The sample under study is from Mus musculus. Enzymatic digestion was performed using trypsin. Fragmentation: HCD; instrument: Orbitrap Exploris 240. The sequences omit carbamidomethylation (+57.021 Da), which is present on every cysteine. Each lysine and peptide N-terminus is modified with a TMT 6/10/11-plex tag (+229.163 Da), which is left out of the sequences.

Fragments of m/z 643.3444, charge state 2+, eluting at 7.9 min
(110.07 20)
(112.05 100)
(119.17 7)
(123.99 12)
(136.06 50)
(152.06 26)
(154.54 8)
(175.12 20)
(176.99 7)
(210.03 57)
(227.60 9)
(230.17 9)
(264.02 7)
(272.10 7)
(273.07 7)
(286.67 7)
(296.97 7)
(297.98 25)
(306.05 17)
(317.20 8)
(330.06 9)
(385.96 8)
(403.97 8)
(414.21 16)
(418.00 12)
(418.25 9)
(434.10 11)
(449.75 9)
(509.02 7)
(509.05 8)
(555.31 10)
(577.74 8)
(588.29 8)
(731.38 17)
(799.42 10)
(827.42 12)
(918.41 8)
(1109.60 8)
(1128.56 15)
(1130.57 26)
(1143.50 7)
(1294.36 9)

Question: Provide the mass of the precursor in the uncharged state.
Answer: The m/z less the proton mass (1.00728), all multiplied by 2, is 1284.674 Da.

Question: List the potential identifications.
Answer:
- STHSGQVQGR, firm, 98%

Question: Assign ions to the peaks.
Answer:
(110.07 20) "Imm-H"
(112.05 100) "?"
(119.17 7) "?"
(123.99 12) "?"
(136.06 50) "?"
(152.06 26) "?"
(154.54 8) "?"
(175.12 20) "y1"
(176.99 7) "?"
(210.03 57) "?"
(227.60 9) "?"
(230.17 9) "tag ion"
(264.02 7) "?"
(272.10 7) "?"
(273.07 7) "?"
(286.67 7) "?"
(296.97 7) "?"
(297.98 25) "?"
(306.05 17) "?"
(317.20 8) "b1"
(330.06 9) "?"
(385.96 8) "?"
(403.97 8) "?"
(414.21 16) "b6++"
(418.00 12) "?"
(418.25 9) "b2"
(434.10 11) "?"
(449.75 9) "?"
(509.02 7) "?"
(509.05 8) "?"
(555.31 10) "b3"
(577.74 8) "?"
(588.29 8) "?"
(731.38 17) "y7"
(799.42 10) "a6"
(827.42 12) "b6"
(918.41 8) "?"
(1109.60 8) "?"
(1128.56 15) "?"
(1130.57 26) "?"
(1143.50 7) "?"
(1294.36 9) "?"

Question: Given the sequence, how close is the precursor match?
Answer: Referenced to the computed m/z of 643.3442, the error is +0.4 ppm.